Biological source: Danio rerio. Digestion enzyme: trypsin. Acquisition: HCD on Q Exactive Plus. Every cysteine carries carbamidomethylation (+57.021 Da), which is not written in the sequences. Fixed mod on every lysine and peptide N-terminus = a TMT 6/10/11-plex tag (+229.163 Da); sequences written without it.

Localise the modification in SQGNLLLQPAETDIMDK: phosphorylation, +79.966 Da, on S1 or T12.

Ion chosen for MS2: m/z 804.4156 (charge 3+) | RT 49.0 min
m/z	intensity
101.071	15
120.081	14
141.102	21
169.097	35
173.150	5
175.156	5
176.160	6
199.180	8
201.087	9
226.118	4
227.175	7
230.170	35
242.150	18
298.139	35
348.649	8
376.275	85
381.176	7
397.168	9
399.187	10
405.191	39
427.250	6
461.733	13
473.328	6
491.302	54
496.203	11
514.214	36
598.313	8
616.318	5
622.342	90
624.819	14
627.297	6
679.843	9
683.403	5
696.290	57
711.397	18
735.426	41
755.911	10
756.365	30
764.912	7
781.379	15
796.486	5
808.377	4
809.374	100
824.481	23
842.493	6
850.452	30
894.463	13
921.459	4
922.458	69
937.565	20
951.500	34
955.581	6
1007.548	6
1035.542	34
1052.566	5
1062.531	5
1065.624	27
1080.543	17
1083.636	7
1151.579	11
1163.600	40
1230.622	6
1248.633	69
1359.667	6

With the modification on S1 there is a fit to b5 at 809.374, b6 at 922.458 and y9 at 1248.633; with it on T12 there is not. site: S1 | peptide: S[Phospho]QGNLLLQPAETDIMDK.

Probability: 0.99
Annotation:
101.071,immonium Q
141.102,internal PA-28
169.097,internal PA
199.180,internal LL-28
201.087,internal AE
226.118,internal QP
227.175,internal LL
230.170,cleaved tag
242.150,internal LQ
298.139,internal PAE
376.275,y1
397.168,b1
399.187,internal PAET
427.250,b2-98
491.302,y2
514.214,internal PAETD
598.313,b4-98
622.342,y3
624.819,y9^2
627.297,internal PAETDI
679.843,y10-18^2
696.290,b4
711.397,b5-98
735.426,y4
781.379,a5
809.374,b5
824.481,b6-98
850.452,y5
894.463,a6
922.458,b6
937.565,b7-98
951.500,y6
1007.548,a7
1035.542,b7
1062.531,y7-18
1065.624,b8-98
1080.543,y7
1151.579,y8
1163.600,b8
1230.622,y9-18
1248.633,y9
1359.667,y10-17